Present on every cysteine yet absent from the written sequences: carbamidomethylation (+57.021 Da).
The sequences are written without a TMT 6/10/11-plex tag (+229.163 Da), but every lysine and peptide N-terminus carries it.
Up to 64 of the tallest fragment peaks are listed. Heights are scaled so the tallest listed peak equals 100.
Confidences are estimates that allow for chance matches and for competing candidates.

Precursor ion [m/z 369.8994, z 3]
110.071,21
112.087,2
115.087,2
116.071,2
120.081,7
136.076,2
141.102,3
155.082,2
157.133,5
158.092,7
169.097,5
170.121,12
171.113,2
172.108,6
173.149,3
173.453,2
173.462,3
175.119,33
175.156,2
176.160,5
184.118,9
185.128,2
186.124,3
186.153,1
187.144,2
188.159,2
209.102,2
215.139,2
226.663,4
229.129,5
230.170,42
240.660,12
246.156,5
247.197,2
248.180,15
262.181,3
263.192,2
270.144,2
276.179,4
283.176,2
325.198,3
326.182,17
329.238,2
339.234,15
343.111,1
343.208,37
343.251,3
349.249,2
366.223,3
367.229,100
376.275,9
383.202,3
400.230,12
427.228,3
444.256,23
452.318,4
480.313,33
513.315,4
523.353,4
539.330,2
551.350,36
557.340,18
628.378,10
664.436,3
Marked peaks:
| m/z | ion |
|---|---|
| 175.119 | y(1) +R |
| 246.156 | y(2) +A |
| 343.208 | y(3) +P |
| 172.108 | y(3)++ |
| 444.256 | y(4) +T |
| 557.340 | y(5) +I |
| 628.378 | y(6) +A |
| 367.229 | b(1) +H |
| 184.118 | b(1)++ |
| 480.313 | b(2) +L |
| 240.660 | b(2)++ |
| 551.350 | b(3) +A |
| 276.179 | b(3)++ |
| 664.436 | b(4) +I |
| 158.092 | y(1)-NH3 |
| 229.129 | y(2)-NH3 |
| 325.198 | y(3)-H2O |
| 326.182 | y(3)-NH3 |
| 427.228 | y(4)-NH3 |
| 539.330 | y(5)-H2O |
| 339.234 | a(1) |
| 452.318 | a(2) |
| 523.353 | a(3) |
| 141.102 | int. PA-CO |
| 157.133 | int. LA-CO |
| 169.097 | int. PA |
| 185.128 | int. LA |
| 187.144 | int. IT-CO |
| 215.139 | int. IT |
| 270.144 | int. TPA |
| 110.071 | imm. H |
| 112.087 | imm. R-NH3 |
| 230.170 | tag ion |
Proposed peptides:
* HLAITPAR (99%)
Modifications: only the fixed ones; Calculated mass: 1106.6763 Da; Matched intensity: 80%; Bonds covered: 7 of 7; Order not shown by the fragments: none

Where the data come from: Sample: Homo sapiens. Conditions of this sample: material: sperm from semen; clinical group: normal. The peptides result from digestion with trypsin. Instrument: Orbitrap Fusion; fragmentation: HCD.